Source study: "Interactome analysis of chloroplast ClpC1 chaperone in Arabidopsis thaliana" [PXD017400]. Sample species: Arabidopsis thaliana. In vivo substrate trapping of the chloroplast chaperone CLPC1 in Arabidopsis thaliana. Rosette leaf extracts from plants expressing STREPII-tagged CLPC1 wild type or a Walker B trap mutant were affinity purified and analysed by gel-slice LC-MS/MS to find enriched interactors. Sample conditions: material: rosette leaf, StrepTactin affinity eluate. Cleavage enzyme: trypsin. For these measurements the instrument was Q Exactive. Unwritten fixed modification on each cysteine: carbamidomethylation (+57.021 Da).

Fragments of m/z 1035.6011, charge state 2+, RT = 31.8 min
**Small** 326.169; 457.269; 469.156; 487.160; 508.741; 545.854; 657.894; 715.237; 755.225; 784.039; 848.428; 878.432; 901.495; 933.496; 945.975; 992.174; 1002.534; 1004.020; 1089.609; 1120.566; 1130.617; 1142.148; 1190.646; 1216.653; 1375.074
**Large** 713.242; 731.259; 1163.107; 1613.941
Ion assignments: y4 457.269, b7 901.495, b8 1002.534, b9 1130.617, b14 1613.941, internal-PEV 326.169
Call: ELRQLNFTKIVSLAPEVL
Reliability: weak, 60%